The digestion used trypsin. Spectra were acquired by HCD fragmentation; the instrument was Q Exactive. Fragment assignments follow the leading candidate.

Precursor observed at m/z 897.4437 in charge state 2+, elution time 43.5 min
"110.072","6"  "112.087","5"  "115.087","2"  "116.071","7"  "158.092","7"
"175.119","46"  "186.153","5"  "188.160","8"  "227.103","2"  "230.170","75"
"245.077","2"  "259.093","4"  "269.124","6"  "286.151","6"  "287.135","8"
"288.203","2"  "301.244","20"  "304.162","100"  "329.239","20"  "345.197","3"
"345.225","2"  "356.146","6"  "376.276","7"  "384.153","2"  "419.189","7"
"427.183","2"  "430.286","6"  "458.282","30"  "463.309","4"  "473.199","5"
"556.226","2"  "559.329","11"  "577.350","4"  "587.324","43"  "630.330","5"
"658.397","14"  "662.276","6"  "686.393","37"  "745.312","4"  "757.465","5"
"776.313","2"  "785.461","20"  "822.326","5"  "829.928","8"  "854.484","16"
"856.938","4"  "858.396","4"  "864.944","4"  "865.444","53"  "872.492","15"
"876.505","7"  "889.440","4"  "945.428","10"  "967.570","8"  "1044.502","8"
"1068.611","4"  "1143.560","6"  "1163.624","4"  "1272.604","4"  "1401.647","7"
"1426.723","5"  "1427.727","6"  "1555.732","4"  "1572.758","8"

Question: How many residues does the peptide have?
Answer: Length: 13 residues.

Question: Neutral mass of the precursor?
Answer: 1792.873 Da = 2 × (m/z − 1.00728).

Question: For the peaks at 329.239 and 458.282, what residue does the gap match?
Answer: With a residue mass of 129.043, glutamate (E) matches the gap of 129.043.

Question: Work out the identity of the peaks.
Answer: 175.119 y1, 304.162 y2, 419.189 y3, 662.276 y5, 329.239 b1, 458.282 b2, 587.324 b3, 686.393 b4, 785.461 b5, 872.492 b6, 158.092 y1-NH3, 286.151 y2-H2O, 287.135 y2-NH3, 745.312 y6-CH4SO, 858.396 y7-CH4SO, 945.428 y8-CH4SO, 1044.502 y9-CH4SO, 1143.560 y10-CH4SO, 1272.604 y11-CH4SO, 1401.647 y12-CH4SO, 854.484 b6-H2O, 967.570 b7-H2O, 1068.611 b8-CH4SO, 1426.723 b11-CH4SO, 301.244 a1, 430.286 a2, 559.329 a3, 658.397 a4, 757.465 a5, 865.444 precursor-CH4SO++, 245.077 internal-ED, 259.093 internal-EE, 112.087 imm R-NH3, 230.170 whole tag, 1427.727 b11-CH4SO M+1

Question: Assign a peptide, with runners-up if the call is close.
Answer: (tmt)-VEEVVSLM(ox)NEDER
ID confidence: very strong, 99%
Other possibilities: none

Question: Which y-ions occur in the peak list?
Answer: y1, y2, y3 and y5.

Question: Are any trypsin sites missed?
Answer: It has none.

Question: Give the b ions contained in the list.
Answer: b1, b2, b3, b4, b5 and b6.

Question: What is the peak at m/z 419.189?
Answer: The peak at m/z 419.189 is the ion y3, which here means the last 3 residues (DER), charge 1+.